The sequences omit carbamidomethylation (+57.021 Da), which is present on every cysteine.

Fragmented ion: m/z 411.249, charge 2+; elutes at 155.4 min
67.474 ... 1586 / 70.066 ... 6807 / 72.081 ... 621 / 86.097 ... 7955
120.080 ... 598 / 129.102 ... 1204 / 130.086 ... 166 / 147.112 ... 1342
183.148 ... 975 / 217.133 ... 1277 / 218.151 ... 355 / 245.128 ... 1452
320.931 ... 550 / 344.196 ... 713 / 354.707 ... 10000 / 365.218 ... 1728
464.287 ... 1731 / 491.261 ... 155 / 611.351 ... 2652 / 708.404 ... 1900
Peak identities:
y1: 147.112
y2: 218.151
y3: 365.218
y4: 464.287
y5: 611.351
y6: 708.404
y6++: 354.707
y1-H2O: 129.102
y1-NH3: 130.086
a2: 183.148
int. PF-CO: 217.133
int. PF: 245.128
int. PFV: 344.196
int. PFVF: 491.261
imm P: 70.066
imm V: 72.081
imm L/I: 86.097
imm F: 120.080
Ranked matches:
  LPFVFAK [0.99]
Monoisotopic mass: 820.4847 Da
Matched intensity: 95%
Bonds covered: 6 of 6
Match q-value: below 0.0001
Organism: Pseudomonas putida
Precursor neutral mass: 820.483 Da
Residues whose order the peaks leave open: none

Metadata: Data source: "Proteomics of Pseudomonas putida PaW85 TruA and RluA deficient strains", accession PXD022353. Taxonomy: Pseudomonas putida KT2440. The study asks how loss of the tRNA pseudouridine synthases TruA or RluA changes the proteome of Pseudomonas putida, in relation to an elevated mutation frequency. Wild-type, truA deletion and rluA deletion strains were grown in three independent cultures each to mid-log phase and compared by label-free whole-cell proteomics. Sample details: strain: PaW85 (KT2440 isogenic); material: whole cells; genotype: truA deletion; medium: M9 glucose + casamino acids; time: mid-log phase. Protease for the digest: trypsin. Instrument of acquisition: LTQ Orbitrap XL.